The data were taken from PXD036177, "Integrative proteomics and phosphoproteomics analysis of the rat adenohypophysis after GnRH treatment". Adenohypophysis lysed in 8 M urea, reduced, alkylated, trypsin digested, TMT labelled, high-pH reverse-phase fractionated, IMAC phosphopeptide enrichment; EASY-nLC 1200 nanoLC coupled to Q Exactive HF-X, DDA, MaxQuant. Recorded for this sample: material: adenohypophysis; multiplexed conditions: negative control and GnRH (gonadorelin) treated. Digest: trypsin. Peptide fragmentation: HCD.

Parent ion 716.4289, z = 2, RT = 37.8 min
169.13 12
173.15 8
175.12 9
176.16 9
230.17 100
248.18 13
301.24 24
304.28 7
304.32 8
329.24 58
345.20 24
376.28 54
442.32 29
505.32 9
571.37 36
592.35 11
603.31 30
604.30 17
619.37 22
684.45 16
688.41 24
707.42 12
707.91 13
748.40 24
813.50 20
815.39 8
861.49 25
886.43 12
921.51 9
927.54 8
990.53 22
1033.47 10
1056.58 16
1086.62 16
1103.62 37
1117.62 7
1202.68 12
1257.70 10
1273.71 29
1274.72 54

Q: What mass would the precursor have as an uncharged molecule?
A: Neutral mass = 2 × (m/z − 1.00728) = 1430.843 Da.

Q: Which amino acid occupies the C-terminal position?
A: Lysine (K).

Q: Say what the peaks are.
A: {"whole tag": 230.17, "a1": 301.24, "b1": 329.24, "y1": 376.28, "b2": 442.32, "y2": 505.32, "b3": 571.37, "y3": 619.37, "b4": 684.45, "prec-H2O(2+)": 707.42, "prec-NH3(2+)": 707.91, "y4": 748.40, "b5": 813.50, "y5": 861.49, "b6": 927.54, "y6": 990.53, "b7": 1056.58, "y7": 1103.62}

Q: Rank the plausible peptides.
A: {"[TMT6plex]-VLELENEK[TMT6plex]": "almost certain, 99%"}

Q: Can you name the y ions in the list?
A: y1, y2, y3, y4, y5, y6 and y7.

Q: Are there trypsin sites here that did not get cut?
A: Missed sites: 0.

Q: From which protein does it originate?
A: Golgin B1 (Golgb1, G3V6A8), residues 476 to 483.